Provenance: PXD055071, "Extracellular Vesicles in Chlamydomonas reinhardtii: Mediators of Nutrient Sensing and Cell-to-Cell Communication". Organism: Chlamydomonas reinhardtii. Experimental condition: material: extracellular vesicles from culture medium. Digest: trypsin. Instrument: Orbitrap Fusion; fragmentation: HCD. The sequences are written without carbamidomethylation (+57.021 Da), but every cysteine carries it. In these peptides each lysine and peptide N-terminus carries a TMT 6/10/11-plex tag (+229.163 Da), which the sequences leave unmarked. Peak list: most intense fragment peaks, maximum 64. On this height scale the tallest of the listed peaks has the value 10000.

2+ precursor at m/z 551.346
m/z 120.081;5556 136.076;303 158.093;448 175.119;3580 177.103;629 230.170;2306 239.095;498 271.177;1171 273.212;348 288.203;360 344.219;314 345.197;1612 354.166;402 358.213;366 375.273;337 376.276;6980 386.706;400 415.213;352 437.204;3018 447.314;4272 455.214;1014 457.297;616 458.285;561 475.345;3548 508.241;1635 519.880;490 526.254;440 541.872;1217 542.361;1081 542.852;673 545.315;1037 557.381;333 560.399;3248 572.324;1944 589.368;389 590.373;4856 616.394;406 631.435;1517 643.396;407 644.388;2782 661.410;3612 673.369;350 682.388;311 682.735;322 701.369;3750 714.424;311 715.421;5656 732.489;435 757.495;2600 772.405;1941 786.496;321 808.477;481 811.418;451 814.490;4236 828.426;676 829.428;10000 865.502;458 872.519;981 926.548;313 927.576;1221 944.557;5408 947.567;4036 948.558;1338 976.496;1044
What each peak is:
158.093 y1-NH3+
175.119 y1+
230.170 tag ion
271.177 y2-NH3+
288.203 y2+
345.197 b1+
458.285 b2+
545.315 b3+
557.381 y5+
644.388 b4+
715.421 b5+
757.495 y7+
786.496 a6+
814.490 b6+
927.576 b7+
Candidate sequences:
- DLSVAVLR (99%)
PTMs: only the fixed ones | Chemical formula: C46[13C]4H89N12[15N]O14 | Matched intensity: 25% | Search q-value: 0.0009 | From protein: tRNA (guanine(26)-N(2))-dimethyltransferase (CHLRE_10g422000v5, A0A2K3D992) | Order taken from the database: none